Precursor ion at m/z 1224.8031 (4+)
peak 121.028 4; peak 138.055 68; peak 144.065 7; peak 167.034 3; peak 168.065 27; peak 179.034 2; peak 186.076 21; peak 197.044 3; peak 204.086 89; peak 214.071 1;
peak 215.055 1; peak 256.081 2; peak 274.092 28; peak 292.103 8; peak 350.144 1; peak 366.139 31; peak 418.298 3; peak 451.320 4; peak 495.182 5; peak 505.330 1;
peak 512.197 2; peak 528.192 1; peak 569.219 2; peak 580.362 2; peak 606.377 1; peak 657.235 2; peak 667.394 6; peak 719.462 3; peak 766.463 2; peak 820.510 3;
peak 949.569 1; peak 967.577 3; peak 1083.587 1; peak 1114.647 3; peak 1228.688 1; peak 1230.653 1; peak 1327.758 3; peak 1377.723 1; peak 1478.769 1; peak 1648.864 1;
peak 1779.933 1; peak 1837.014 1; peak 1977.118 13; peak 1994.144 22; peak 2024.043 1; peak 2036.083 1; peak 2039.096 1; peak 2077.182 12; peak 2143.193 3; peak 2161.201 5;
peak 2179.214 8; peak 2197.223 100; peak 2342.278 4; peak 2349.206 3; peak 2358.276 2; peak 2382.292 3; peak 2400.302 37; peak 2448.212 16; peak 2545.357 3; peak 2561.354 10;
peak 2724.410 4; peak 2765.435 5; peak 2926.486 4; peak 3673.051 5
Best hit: (tmtpro)-ISTLTFFNVSEK(tmtpro), glycosylated (about 2902 Da of glycan, composition uncertain)
Confidence in the match: 0.90
Fragment annotation: {"138.055": "HexNAc fragment", "144.065": "HexNAc fragment", "168.065": "HexNAc-2H2O", "186.076": "HexNAc-H2O", "204.086": "HexNAc", "274.092": "NeuAc-H2O", "292.103": "NeuAc", "366.139": "HexHexNAc", "418.298": "b1", "451.320": "y1", "505.330": "b2", "528.192": "Hex2HexNAc", "580.362": "y2", "606.377": "b3", "657.235": "HexHexNAcNeuAc", "667.394": "y3", "719.462": "b4", "766.463": "y4", "820.510": "b5", "949.569": "b6-18", "967.577": "b6", "1114.647": "b7", "1228.688": "b8", "1327.758": "b9", "1994.144": "Y0", "2197.223": "Y1", "2400.302": "Y2", "2724.410": "Y4"}

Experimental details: Source organism: Rattus norvegicus. The sample: material: hippocampus; time: aged (70 weeks old at start); tmt mix: ethanol gavage and water gavage rats; fraction: 9. Digestion protease: trypsin. Instrument = Q Exactive HF.